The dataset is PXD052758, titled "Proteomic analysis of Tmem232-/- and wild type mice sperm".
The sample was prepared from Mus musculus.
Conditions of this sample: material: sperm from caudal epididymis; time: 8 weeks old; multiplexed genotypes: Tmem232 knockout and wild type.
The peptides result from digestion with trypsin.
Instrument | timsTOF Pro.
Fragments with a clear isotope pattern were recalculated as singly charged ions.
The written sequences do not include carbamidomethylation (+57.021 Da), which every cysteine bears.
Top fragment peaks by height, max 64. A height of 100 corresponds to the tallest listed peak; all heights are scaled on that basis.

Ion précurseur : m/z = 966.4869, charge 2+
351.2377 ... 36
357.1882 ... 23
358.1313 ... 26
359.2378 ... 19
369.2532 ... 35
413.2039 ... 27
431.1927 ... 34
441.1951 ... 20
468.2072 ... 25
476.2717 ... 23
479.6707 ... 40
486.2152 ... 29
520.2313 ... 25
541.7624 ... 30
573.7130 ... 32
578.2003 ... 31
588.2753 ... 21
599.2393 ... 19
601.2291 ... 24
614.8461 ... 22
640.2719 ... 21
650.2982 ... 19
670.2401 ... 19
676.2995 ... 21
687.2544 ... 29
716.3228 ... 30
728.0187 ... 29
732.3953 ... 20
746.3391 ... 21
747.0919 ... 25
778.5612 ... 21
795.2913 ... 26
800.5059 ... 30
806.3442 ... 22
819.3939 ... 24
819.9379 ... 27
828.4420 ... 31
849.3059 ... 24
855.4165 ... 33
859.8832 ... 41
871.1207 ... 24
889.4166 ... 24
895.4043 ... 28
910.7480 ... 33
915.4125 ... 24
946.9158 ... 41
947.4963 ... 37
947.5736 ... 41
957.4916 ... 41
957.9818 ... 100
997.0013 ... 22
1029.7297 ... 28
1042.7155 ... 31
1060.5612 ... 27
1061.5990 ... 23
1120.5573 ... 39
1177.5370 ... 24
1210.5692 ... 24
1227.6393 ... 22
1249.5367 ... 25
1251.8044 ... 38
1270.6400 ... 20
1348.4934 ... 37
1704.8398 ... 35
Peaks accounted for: 359.2378 is y3; 947.4963 is y8; 1060.5612 is y9; 614.8461 is y11++; 1704.8398 is y15; 486.2152 is b4; 468.2072 is b4-H2O; 599.2393 is b5-H2O; 687.2544 is b6-NH3; 957.4916 is prec-H2O++; 957.9818 is prec-NH3++
Top candidate: QVEEMSPALDLLCSAIR, probable, 90%
Matched intensity: 21% | Source protein: Spatacsin (Spg11, Q3UHA3) | Position in protein: 572-588 | Neutral mass: 1930.959 Da | Order taken from the database: Q1-V2, M5-S6, P7-A8, D10-S14, A15-R17